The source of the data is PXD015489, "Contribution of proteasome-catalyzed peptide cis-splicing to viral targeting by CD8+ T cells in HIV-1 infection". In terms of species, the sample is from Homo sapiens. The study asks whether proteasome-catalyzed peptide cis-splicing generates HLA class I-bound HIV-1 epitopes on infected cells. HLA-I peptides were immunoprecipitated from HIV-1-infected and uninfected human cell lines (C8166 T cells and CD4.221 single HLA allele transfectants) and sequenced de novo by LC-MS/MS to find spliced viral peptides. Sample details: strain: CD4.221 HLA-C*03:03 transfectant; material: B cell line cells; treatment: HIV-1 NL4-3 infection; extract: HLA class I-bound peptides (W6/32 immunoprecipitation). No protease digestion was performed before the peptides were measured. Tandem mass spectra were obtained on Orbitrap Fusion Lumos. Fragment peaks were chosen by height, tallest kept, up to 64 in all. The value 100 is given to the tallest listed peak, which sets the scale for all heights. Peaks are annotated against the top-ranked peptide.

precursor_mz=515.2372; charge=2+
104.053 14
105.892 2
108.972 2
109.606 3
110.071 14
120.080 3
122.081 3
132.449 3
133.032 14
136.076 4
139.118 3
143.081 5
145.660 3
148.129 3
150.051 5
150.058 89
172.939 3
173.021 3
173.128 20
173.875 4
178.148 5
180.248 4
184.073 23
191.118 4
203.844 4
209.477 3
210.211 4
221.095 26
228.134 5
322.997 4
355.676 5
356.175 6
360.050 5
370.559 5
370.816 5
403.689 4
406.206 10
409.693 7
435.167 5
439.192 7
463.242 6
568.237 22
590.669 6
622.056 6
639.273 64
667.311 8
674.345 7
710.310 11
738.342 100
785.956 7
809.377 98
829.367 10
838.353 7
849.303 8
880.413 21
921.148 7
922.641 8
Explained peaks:
150.058,y1
221.095,y2
439.192,b4
568.237,b5
639.273,b6
738.342,b7
809.377,b8
880.413,b9
143.081,internal-AA
104.053,imm. M
110.071,imm. H
Putative peptide: ATHEEAVAAM
Confidence: almost certain, 99%
Close rivals: none
PTMs: none
Backbone bonds with an ion: 6 of 9
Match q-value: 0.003
Organism: Homo sapiens
Precursor neutral mass: 1028.460 Da
Order not shown by the fragments: A1-E4